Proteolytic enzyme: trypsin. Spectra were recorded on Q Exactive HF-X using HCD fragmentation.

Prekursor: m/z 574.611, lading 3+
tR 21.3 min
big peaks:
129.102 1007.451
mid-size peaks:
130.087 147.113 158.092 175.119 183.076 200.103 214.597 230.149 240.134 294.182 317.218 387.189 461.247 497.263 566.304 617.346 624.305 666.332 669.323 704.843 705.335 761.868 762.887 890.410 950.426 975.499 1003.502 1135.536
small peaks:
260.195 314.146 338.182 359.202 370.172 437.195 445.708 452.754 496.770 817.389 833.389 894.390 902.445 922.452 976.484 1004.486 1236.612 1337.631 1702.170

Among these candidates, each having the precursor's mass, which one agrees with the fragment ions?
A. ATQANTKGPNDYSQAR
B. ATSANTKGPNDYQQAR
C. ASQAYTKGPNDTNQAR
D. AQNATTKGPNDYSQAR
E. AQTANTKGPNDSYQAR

Select D (AQNATTKGPNDYSQAR). Matches (b and y ions) = 8 for A, 2 for B, 1 for C, 14 for D and 9 for E.

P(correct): 99%
Annotated peaks: 158.09 (y1-NH3), 175.12 (y1), 183.08 (b2-NH3), 200.10 (b2), 314.15 (b3), 370.17 (y6^2), 461.25 (y4), 624.31 (y5), 669.32 (y12^2), 704.84 (y13^2), 761.87 (y14^2), 817.39 (y15-NH3^2), 950.43 (y8), 1007.45 (y9), 1135.54 (y10), 1236.61 (y11), 1337.63 (y12)